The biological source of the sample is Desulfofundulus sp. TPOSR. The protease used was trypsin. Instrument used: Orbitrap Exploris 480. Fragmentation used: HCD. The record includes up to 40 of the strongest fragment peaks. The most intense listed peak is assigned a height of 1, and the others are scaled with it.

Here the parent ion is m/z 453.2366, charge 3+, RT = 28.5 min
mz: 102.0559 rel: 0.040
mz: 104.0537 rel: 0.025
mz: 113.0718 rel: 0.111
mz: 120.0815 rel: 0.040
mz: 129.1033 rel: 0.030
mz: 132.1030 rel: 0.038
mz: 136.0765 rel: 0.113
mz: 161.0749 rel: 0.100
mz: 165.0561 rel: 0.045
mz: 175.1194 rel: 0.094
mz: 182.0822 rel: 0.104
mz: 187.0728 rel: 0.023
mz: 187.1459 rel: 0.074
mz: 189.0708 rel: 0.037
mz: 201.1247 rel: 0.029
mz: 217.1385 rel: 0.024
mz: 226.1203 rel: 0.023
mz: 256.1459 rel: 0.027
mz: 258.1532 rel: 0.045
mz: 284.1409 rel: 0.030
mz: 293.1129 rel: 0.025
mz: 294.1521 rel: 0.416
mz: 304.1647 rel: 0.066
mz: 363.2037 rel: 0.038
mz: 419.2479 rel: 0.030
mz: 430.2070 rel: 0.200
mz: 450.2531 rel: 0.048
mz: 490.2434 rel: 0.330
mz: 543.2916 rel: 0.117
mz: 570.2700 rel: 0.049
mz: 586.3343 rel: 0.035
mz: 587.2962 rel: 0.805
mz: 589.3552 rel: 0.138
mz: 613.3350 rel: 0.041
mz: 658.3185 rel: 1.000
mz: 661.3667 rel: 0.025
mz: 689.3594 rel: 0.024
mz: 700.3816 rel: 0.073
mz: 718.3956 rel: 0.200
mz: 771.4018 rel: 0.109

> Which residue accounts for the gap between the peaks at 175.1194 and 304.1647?
The step is 129.0453; glutamate (E) has residue mass 129.0426 and matches it.

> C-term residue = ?
Arginine [R].

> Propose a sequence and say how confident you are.
GRTDIDLPWER
Estimated confidence: very strong, 99%
Not ruled out: none

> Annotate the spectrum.
y(1)+ = 175.12, y(2)+ = 304.16, y(3)+ = 490.24, y(4)+ = 587.30, y(4)++ = 294.15, y(5)+ = 700.38, b(4)+ = 430.21, b(5)+ = 543.29, b(6)+ = 658.32, b(7)+ = 771.40, y(4)-NH3+ = 570.27, int. PW-CO = 256.15, int. PW = 284.14, immonium E = 102.06

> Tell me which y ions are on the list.
y1, y2, y3, y4 and y5.

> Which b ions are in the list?
b4, b5, b6 and b7.

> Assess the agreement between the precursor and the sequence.
+6.9 ppm, based on a calculated m/z of 453.2335.